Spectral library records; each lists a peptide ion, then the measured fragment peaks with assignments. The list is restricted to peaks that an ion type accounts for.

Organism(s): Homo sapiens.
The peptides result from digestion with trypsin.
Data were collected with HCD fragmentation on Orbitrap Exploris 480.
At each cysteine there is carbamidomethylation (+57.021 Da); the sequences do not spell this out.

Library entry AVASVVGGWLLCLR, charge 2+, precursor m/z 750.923
157.10   48 [internal VG]
159.08   61 [internal AS]
159.09   336 [immonium W]
159.11   70 [internal SV-28]
171.11   419 [b2]
175.12   234 [y1]
187.11   98 [internal SV]
240.13   243 [internal VAS-18]
242.15   152 [b3]
258.15   77 [internal VAS]
288.20   55 [y2]
301.13   43 [internal GGW]
311.17   372 [b4-18]
329.18   144 [b4]
410.24   167 [b5-18]
428.25   51 [b5]
431.21   39 [y3-17]
448.23   87 [y3]
561.32   116 [y4]
674.40   117 [y5]
860.48   85 [y6]
917.50   258 [y7]
974.53   999 [y8]
1073.59   877 [y9]
1172.67   141 [y10]
1259.69   159 [y11]
1330.73   147 [y12]
Conf.: very strong

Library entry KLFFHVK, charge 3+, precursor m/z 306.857
101.11   40 [a1]
110.07   450 [immonium H]
120.08   999 [immonium F]
129.10   532 [y1-18]
130.09   170 [y1-17]
147.11   267 [y1]
192.12   87 [y3^2]
225.16   83 [b2-17]
228.17   33 [y2-18]
246.18   173 [y2]
301.18   85 [p-17^3]
339.19   52 [y5^2]
372.23   71 [b3-17]
383.24   208 [y3]
384.20   137 [internal FHV]
395.74   47 [y6^2]
432.20   236 [internal FFH]
530.31   328 [y4]
531.27   56 [internal FFHV]
677.38   357 [y5]
Conf.: very strong

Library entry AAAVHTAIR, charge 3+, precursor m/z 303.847
110.07   999 [immonium H]
112.09   77 [immonium R-17]
115.09   958 [a2]
143.08   392 [b2]
143.12   266 [internal AV-28]
157.11   65 [y1-18]
158.09   157 [y1-17]
171.11   61 [internal AV]
175.12   969 [y1]
237.14   103 [internal VH]
239.11   60 [internal HT]
271.18   40 [y2-17]
288.20   61 [y2]
290.17   506 [y5-18^2]
299.18   638 [y5^2]
308.17   78 [internal AVH]
338.18   45 [internal VHT]
339.71   147 [y6-18^2]
348.71   81 [y6^2]
359.24   181 [y3]
375.22   46 [y7-18^2]
384.23   82 [y7^2]
419.75   58 [y8^2]
442.28   39 [y4-18]
460.29   777 [y4]
579.34   146 [y5-18]
597.35   735 [y5]
696.42   158 [y6]
Conf.: very strong

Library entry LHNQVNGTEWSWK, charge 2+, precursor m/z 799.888
159.09   405 [immonium W]
223.16   244 [a2]
251.15   999 [b2]
316.17   97 [y2-17]
333.19   198 [y2]
365.19   186 [b3]
420.22   204 [y3]
493.25   123 [b4]
592.32   88 [b5]
606.30   222 [y4]
735.34   110 [y5]
743.35   164 [y12^2]
743.85   203 [y12^2 isotope]
893.41   133 [y7]
1007.46   223 [y8]
1106.52   94 [y9]
1234.59   121 [y10]
1331.61   101 [y11-17]
1348.63   407 [y11]
Conf.: very strong